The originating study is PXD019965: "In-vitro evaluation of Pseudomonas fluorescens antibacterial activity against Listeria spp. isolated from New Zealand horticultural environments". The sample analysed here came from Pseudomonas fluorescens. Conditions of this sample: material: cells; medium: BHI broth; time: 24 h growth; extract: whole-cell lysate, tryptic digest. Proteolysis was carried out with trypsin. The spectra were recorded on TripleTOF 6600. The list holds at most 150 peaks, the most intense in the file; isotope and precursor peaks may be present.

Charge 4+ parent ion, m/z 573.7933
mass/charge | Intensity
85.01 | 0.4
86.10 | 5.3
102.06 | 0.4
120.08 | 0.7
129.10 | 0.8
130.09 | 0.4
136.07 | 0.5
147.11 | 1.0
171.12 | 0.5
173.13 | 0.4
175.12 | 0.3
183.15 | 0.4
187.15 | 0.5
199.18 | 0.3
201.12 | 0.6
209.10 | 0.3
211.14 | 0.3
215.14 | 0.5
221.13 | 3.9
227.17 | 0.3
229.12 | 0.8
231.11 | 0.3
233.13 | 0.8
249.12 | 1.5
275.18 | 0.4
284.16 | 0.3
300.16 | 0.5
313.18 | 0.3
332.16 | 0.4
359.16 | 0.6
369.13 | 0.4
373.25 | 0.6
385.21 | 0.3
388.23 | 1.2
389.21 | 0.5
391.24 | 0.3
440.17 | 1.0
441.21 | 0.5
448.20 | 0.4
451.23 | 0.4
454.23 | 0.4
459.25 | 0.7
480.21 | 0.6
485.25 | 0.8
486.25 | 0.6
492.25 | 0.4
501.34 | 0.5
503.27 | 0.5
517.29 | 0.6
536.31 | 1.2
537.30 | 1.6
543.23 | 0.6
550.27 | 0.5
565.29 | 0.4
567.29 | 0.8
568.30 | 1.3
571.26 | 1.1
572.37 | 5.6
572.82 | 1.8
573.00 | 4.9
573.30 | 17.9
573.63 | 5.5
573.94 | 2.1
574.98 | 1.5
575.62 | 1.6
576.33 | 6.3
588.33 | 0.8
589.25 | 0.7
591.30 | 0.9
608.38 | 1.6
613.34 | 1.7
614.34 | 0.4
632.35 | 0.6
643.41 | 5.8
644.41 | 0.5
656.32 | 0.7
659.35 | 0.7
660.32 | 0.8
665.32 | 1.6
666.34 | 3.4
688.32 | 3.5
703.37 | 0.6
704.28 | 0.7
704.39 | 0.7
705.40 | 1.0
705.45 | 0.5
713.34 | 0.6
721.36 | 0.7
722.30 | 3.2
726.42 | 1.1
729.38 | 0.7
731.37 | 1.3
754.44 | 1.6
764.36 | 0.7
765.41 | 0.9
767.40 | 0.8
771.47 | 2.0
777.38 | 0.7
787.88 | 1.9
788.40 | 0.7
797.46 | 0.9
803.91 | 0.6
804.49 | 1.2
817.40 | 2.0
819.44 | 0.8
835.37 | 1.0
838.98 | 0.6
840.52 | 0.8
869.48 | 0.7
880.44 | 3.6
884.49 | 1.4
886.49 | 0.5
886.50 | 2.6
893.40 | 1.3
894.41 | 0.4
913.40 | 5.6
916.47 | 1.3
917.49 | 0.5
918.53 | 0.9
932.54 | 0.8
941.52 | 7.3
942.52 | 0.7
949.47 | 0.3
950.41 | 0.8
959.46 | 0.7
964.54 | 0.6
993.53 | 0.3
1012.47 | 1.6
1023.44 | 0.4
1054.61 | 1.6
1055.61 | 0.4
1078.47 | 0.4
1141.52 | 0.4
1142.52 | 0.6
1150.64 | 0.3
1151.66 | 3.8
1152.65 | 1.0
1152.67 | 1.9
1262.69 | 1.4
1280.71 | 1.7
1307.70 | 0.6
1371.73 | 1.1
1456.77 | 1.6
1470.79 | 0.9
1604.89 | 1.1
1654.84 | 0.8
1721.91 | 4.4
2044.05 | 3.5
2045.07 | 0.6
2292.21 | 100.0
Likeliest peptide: TFC(cam)AHAPGAVEPLGSAIKYFR
Confidence: medium
Next best: TFC(cam)AHAPGAVEPLGSALKYFR, very low
Leucine and isoleucine cannot be told apart here.
Annotated peaks, taking the likeliest candidate: 86.10 imm(L/I), 102.06 imm(E), 120.08 imm(F), 136.07 imm(Y), 175.12 y1+, 221.13 a2+, 231.11 b2-H2O+, 249.12 b2+, 300.16 AVE internal, 369.13 C(cam)AH internal, 440.17 C(cam)AHA internal, 448.20 b9-H2O++, 454.23 PGAVE internal, 485.25 y3+, 571.26 b11++, 576.33 y10++, 632.35 y11-NH3++, 726.42 y5+, 797.46 y6+, 884.49 y7+, 913.40 b9+, 941.52 y8+, 942.52 y8+ isotope, 1012.47 b10+, 1054.61 y9+, 1055.61 y9+ isotope, 1141.52 b11+, 1151.66 y10+, 1152.67 y10+ isotope, 1262.69 y11-H2O+, 1280.71 y11+, 1604.89 y15+, 2044.05 y19+